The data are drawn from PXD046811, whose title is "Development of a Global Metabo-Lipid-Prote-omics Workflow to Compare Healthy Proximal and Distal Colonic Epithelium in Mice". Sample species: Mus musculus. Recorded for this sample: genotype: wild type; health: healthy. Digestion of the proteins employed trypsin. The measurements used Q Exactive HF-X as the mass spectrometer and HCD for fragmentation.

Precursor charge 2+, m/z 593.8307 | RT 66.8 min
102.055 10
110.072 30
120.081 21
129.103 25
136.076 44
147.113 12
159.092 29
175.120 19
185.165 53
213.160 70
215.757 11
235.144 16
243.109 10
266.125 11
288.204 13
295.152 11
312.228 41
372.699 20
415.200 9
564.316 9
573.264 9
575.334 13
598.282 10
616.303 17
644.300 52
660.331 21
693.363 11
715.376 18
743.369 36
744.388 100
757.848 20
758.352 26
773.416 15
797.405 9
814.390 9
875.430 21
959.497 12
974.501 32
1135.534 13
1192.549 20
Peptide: IVVMPGGGITDK - fairly confident
Modifications: none
Error: +3.5 ppm
Explained intensity: 40%
Bonds covered: 4 of 11
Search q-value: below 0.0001
Protein: Copper homeostasis protein cutC homolog (Cutc, Q9D8X1)
Measured neutral mass: 1185.647 Da
Order not fixed by the main ion series: I1-V2, P5-D11
Interpreted peaks: y(1)-H2O 129.103 | y(1) 147.113 | a(2) 185.165 | b(2) 213.160 | b(3) 312.228 | y(8)++ 372.699 | y(8) 744.388 | y(9) 875.430 | y(10) 974.501
Apparently also in the isolation window: LDWLEQQGAK (2+, m/z 594.31): b(3) 415.200 | y(6) 660.331 | y(7) 773.416 | y(8) 959.497